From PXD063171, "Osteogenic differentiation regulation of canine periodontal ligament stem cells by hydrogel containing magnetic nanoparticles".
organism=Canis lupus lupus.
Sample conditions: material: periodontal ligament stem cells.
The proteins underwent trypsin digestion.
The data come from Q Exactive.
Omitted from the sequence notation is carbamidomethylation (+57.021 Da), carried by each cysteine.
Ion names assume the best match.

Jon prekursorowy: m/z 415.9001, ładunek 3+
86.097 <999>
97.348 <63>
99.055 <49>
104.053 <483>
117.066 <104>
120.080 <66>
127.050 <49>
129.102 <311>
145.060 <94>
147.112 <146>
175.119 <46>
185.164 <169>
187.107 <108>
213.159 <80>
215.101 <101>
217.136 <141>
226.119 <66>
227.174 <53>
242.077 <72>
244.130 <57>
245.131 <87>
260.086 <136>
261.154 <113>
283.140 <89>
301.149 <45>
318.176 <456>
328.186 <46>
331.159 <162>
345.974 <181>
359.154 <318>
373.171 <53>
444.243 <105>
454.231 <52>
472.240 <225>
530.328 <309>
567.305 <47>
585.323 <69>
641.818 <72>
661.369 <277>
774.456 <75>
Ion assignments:
ion	m/z
y1	147.112
y2	261.154
y3	318.176
y5	530.328
y6	661.369
y7	774.456
b2	145.060
b3	260.086
b4	359.154
b5	472.240
b6	585.323
y1-H2O	129.102
y2-NH3	244.130
y3-NH3	301.149
b2-H2O	127.050
b3-H2O	242.077
b5-H2O	454.231
b6-H2O	567.305
a2	117.066
a4	331.159
a5	444.243
int(VI-CO)	185.164
int(DV-CO)	187.107
int(VI)	213.159
int(DV)	215.101
int(IM-CO)	217.136
int(II)	227.174
int(IM)	245.131
int(DVI)	328.186
imm(L/I)	86.097
imm(M)	104.053
Possible identities: {"GSDVIIMLVGNK": "99%"}
PTMs: none
Formula: C54H96N14O17S
Theoretical neutral mass: 1244.6799 Da
Mass error: -1.1 ppm
Explained intensity: 89%
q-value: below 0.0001
Stretches of unproven order: G1-S2, L8-V9